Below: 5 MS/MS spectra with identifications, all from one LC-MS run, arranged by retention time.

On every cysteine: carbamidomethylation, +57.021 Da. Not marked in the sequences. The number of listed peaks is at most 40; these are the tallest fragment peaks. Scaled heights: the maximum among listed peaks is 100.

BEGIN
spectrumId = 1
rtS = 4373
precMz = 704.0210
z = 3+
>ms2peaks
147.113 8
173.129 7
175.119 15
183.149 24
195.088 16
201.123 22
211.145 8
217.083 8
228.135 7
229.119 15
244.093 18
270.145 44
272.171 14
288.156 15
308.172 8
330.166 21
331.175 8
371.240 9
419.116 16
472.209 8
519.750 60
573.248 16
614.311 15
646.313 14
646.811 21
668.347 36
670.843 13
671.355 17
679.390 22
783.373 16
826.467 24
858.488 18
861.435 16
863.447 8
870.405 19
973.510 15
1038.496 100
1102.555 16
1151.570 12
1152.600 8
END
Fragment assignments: y1 at 175.12, y6 at 668.35, y7 at 783.37, y8 at 870.41, y10 at 1038.50, y10^2 at 519.75, y11 at 1151.57, b3 at 288.16, b3-H2O at 270.15, internal-SL-CO at 173.13, internal-IP-CO at 183.15, internal-GH at 195.09, internal-SL at 201.12, internal-IP at 211.15, internal-ES at 217.08, internal-EV at 229.12, internal-NE at 244.09, internal-SEI at 330.17
Call: SSLVNESEIIPASN[+0.9840]GHEVAR, 0.90
Molecular formula: C88H144N26O34
Calculated mass: 2109.0338 Da
Share of listed intensity explained: 60%
Protein match: Lymphoid enhancer-binding factor 1 (LEF1, Q9UJU2)
Position in protein: 55-74

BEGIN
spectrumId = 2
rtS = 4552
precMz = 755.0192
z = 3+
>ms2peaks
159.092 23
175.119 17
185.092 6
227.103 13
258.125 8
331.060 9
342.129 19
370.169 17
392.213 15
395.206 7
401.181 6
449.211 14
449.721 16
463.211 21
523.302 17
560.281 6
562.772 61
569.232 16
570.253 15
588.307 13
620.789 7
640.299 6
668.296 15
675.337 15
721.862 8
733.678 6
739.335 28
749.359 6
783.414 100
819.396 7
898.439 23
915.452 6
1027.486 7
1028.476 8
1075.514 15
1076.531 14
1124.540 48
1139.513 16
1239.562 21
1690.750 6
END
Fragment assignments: y1 at 175.12, y3 at 395.21, y4 at 523.30, y6 at 783.41, y6^2 at 392.21, y7 at 898.44, y7^2 at 449.72, y8 at 1027.49, y9 at 1124.54, y9^2 at 562.77, y10 at 1239.56, b4 at 569.23, b5 at 668.30, b6 at 739.34, b6^2 at 370.17, b7^2 at 463.21, b9 at 1139.51, b9^2 at 570.25, b6-CH4SO at 675.34, b9-CH4SO at 1075.51, a5 at 640.30, internal-PE at 227.10, internal-AW at 258.13, internal-DPE at 342.13, internal-WVD at 401.18, immonium W at 159.09
Call: HM[+15.9949]FHVAWVDPEDPYKGYR, 0.99
Molecular formula: C105H143N27O28S
Calculated mass: 2262.0317 Da
Share of listed intensity explained: 83%
Protein match: Acetyl-CoA carboxylase 1 (ACACA, Q13085)
Position in protein: 1732-1749

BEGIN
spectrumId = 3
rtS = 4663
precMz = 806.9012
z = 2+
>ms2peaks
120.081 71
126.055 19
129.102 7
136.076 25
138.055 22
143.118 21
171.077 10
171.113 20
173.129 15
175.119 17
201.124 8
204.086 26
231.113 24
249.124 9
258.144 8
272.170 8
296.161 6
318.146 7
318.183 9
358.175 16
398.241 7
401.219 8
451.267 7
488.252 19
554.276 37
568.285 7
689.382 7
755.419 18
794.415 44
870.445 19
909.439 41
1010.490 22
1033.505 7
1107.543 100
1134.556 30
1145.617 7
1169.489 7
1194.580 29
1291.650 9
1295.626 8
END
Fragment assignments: y1 at 175.12, y3 at 451.27, y6 at 794.42, y7 at 909.44, y8 at 1010.49, y9 at 1107.54, y9^2 at 554.28, y10 at 1194.58, y11 at 1295.63, b2 at 171.11, b3 at 318.18, b4-H2O at 401.22, b5-H2O at 488.25, a2 at 143.12, internal-FT-H2O at 231.11, internal-FT at 249.12, immonium F at 120.08, immonium Y at 136.08
Call: GIFTSPTN[+0.9840]SQQLYR, 0.98
Molecular formula: C71H109N19O24
Calculated mass: 1611.7893 Da
Share of listed intensity explained: 65%
Protein match: AT-rich interactive domain-containing protein 5B (ARID5B, Q14865)
Position in protein: 1129-1142

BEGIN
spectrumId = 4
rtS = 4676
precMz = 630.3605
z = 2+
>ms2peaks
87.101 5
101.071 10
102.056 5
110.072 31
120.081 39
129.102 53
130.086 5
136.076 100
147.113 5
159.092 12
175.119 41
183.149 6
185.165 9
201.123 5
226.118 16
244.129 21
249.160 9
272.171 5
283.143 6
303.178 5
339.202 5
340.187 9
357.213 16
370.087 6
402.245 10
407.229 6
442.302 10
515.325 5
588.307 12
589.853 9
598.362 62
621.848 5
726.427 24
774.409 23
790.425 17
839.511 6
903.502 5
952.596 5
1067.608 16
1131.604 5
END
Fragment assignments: y1 at 175.12, y2 at 303.18, y3 at 402.25, y4 at 515.33, y6 at 790.43, y7 at 903.50, y9 at 1131.60, b2 at 244.13, b3 at 357.21, b5 at 598.36, y6-CH4SO at 726.43, y7-CH4SO at 839.51, y8-CH4SO at 952.60, b2-H2O at 226.12, b3-H2O at 339.20, b3-NH3 at 340.19, p-NH3^2 at 621.85, immonium Q at 101.07
Call: KDLIQM[+15.9949]LVQR, 0.99
Molecular formula: C54H98N16O16S
Calculated mass: 1258.7067 Da
Share of listed intensity explained: 41%
Protein match: DNA topoisomerase 2-beta (TOP2B, Q02880)
Position in protein: 1092-1101

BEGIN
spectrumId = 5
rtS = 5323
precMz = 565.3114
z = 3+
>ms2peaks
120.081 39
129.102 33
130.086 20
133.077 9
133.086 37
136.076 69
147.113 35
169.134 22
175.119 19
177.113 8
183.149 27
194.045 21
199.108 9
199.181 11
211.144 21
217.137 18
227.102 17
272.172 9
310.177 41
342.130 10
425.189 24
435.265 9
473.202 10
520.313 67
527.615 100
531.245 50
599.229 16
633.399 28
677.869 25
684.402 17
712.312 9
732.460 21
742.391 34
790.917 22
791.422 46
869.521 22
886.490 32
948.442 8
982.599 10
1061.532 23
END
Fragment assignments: y1 at 147.11, y2 at 310.18, y4 at 520.31, y5 at 633.40, y6 at 732.46, y7 at 869.52, y7^2 at 435.27, y8 at 982.60, y11^2 at 677.87, y12^2 at 742.39, y13^2 at 790.92, y13^3 at 527.62, b2 at 211.14, b6 at 712.31, b9 at 1061.53, y1-H2O at 129.10, y1-NH3 at 130.09, a2 at 183.15, internal-PE-CO at 199.11, internal-PE at 227.10, internal-PED at 342.13, internal-PEDEQ at 599.23, immonium Y at 136.08
Call: IPEDEQLHVLPLYK, 0.99
Molecular formula: C79H124N18O23
Calculated mass: 1692.9087 Da
Share of listed intensity explained: 64%
Protein match: Methylcytosine dioxygenase TET3 (TET3, O43151)
Position in protein: 1104-1117

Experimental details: This one is from Homo sapiens. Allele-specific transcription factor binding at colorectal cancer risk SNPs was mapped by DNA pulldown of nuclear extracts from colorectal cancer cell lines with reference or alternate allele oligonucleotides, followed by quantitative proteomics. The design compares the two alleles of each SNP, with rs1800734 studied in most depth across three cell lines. Digest: trypsin. Fragmentation used: HCD.